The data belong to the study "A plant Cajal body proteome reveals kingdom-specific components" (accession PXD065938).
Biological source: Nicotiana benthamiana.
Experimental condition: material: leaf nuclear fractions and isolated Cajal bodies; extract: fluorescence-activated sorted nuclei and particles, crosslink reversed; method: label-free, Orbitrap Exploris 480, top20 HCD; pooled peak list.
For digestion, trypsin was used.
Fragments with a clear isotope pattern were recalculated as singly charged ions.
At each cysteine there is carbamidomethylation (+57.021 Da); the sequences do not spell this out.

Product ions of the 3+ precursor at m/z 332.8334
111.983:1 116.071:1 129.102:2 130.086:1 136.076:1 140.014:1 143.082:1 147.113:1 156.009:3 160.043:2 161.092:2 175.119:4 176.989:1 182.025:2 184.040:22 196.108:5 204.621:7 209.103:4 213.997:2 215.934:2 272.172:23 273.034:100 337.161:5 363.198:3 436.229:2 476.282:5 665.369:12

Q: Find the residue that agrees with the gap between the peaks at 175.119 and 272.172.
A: The spacing of 97.053 matches proline (P), whose residue mass is 97.053.

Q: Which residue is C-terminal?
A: Arginine, symbol R.

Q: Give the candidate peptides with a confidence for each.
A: AHQVSSDPR, secure, 99%

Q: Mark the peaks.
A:
y1: 175.119
b2: 209.103
y2: 272.172
b3: 337.161
b4: 436.229

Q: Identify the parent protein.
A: Serrate RNA effector molecule isoform X1 (LOC104214238, A0A1U7VB37, Nicotiana sylvestris), residues 343 to 351 (not unique: other genes encoding it, 2).

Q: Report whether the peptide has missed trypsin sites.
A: It has none.

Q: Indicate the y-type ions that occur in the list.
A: y1 and y2.